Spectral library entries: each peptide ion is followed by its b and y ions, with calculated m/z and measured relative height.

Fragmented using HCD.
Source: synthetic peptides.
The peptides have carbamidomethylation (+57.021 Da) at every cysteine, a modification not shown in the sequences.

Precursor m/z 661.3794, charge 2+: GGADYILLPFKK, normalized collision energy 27
147.113|31 (y1+)
186.087|7 (b3+)
301.114|32 (b4+)
464.178|23 (b5+)
519.329|100 (y4+)
568.839|7 (y9++)
577.262|30 (b6+)
604.358|17 (y10++)
632.413|50 (y5+)
632.869|6 (y11++)
690.346|33 (b7+)
745.497|69 (y6+)
803.430|23 (b8+)
858.581|59 (y7+)
1021.644|24 (y8+)
1136.671|9 (y9+)

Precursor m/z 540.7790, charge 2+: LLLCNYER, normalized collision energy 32
175.119|13 (y1+)
227.175|39 (b2+)
304.162|3 (y2+)
340.259|3 (b3+)
371.153|5 (y5++)
427.695|8 (y6++)
467.225|6 (y3+)
484.237|2 (y7++)
581.268|24 (y4+)
741.298|61 (y5+)
854.383|100 (y6+)
967.467|16 (y7+)

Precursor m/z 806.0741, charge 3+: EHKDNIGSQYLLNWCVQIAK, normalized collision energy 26
147.113|10 (y1+)
218.150|26 (y2+)
267.109|12 (b2+)
331.234|16 (y3+)
452.739|7 (y7++)
459.293|18 (y4+)
505.239|13 (b9++)
509.761|9 (y8++)
558.361|15 (y5+)
566.303|9 (y9++)
586.770|41 (b10++)
622.845|4 (y10++)
624.274|3 (b5+)
643.312|62 (b11++)
699.854|51 (b12++)
704.376|4 (y11++)
718.392|47 (y6+)
737.358|10 (b6+)
756.876|26 (b13++)
794.379|43 (b7+)
849.915|12 (b14++)
881.411|3 (b8+)
904.471|57 (y7+)
929.931|6 (b15++)
979.465|9 (b16++)
1009.470|9 (b9+)
1018.514|100 (y8+)
1043.494|9 (b17++)
1075.557|7 (y18++)
1100.036|10 (b18++)
1131.598|62 (y9+)
1135.555|4 (b19++)
1172.533|9 (b10+)
1244.682|19 (y10+)
1285.617|7 (b11+)
1398.701|3 (b12+)
1407.745|10 (y11+)

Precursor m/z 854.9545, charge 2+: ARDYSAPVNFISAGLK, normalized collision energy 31
147.113|57 (y1+)
228.146|6 (b2+)
260.197|34 (y2+)
317.218|71 (y3+)
343.172|18 (b3+)
388.255|53 (y4+)
475.287|100 (y5+)
487.738|24 (b9++)
506.236|5 (b4+)
561.272|69 (b10++)
588.372|25 (y6+)
593.268|17 (b5+)
617.814|16 (b11++)
661.330|15 (b12++)
664.305|82 (b6+)
725.360|14 (b14++)
735.440|16 (y7+)
819.436|4 (y15++)
849.483|21 (y8+)
860.426|48 (b8+)
974.469|80 (b9+)
1045.604|46 (y10+)
1116.641|12 (y11+)
1121.537|67 (b10+)
1203.673|5 (y12+)
1234.621|48 (b11+)
1321.654|21 (b12+)
1366.737|6 (y13+)
1392.691|25 (b13+)
1449.712|44 (b14+)
1481.763|5 (y14+)
1562.796|21 (b15+)